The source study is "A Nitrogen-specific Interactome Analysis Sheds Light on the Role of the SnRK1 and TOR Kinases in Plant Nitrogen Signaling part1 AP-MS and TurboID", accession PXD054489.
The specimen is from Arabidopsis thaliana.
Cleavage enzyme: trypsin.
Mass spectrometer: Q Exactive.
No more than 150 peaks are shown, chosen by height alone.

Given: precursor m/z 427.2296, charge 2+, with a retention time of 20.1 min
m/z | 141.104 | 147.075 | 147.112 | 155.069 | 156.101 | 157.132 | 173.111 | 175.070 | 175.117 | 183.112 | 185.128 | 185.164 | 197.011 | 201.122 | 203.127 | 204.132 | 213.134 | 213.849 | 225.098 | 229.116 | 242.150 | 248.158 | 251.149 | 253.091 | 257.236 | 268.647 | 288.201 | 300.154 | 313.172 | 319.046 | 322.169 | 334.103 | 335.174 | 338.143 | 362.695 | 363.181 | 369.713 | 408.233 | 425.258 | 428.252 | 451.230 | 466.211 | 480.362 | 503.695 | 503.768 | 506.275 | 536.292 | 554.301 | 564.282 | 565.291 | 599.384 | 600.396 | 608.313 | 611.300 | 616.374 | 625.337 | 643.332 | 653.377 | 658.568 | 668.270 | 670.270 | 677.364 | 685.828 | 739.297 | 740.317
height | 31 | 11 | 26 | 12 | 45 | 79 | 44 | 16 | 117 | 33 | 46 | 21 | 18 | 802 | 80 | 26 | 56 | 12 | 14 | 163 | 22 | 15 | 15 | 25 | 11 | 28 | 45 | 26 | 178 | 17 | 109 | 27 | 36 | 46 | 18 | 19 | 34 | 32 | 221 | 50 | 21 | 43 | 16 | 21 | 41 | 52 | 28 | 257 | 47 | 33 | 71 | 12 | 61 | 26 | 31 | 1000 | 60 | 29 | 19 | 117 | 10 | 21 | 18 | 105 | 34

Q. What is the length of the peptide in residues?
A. 7 amino acid residues.

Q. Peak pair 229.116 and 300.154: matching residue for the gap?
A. Peak-to-peak difference 71.038; matches alanine (A), residue mass 71.037.

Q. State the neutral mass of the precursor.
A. M = (m/z − 1.00728) × 2 = 852.445 Da.

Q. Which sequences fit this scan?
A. DIAEHLR
How sure: 99%

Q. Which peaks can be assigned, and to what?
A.
157.13	int IA-CO
175.12	y1
185.13	int IA
201.12	a2
229.12	b2
251.15	int HL
268.65	y4-H2O^2
288.20	y2
300.15	b3
313.17	y5^2
338.14	int AEH
369.71	y6^2
408.23	y3-NH3
425.26	y3
451.23	int IAEH
536.29	y4-H2O
554.30	y4
608.31	y5-NH3
625.34	y5